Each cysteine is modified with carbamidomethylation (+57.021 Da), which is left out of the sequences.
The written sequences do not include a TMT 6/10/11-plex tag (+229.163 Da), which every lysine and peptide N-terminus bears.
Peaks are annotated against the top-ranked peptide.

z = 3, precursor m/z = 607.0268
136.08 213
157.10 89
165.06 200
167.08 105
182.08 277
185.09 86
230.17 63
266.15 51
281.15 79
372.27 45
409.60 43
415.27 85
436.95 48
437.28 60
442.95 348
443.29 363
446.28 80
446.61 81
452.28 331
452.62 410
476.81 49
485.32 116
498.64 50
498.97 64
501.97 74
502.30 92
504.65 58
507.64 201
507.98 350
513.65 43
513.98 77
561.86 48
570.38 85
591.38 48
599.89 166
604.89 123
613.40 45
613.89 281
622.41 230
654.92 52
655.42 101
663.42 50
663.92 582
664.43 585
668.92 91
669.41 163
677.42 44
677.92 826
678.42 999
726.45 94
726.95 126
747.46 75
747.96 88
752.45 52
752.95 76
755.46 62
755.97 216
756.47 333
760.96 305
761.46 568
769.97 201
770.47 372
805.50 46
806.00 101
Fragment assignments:
182.08: y1 +Y
281.15: y2 +V
372.27: b2^2+ +RK
485.32: b4^2+ +PE
570.38: b6^2+ +LG
613.89: b7^2+ +S
677.92: b8^2+ +Q
726.45: b9^2+ +P
769.97: b10^2+ +S
476.81: b4-17^2+
561.86: b6-17^2+
604.89: b7-18^2+
668.92: b8-18^2+
669.41: b8-17^2+
760.96: b10-18^2+
136.08: imm(Y)
230.17: intact tag
678.42: b8^2+ iso1
726.95: b9^2+ iso1
770.47: b10^2+ iso1
ID: RKPELGSQPSVY, secure, 99%
Calculated monoisotopic mass: 1818.0405 Da | Precursor mass error: +9.9 ppm | Intensity explained: 40% | Cleavages seen: 8 of 11 | From protein: 4Fe-4S ferredoxin iron-sulfur binding domain protein (Dhaf_0259, B8G0Q8) | Termini: one end was not made by the enzyme | Order not fixed by the main ion series: R1-K2, P3-E4, L5-G6

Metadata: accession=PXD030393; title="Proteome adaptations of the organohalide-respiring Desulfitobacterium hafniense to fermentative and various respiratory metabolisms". Origin (species): Desulfitobacterium hafniense DCB-2. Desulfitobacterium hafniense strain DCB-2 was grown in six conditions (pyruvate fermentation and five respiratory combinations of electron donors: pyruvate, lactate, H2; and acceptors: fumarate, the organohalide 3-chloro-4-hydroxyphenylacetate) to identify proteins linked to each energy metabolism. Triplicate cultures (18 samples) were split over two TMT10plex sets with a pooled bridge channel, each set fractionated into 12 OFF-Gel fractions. Sample details: strain: DCB-2; material: cells; extract: OFF-Gel peptide fraction; fraction: 11. Peptides were generated by digestion with trypsin. Spectra were recorded on Orbitrap Fusion Lumos using HCD fragmentation.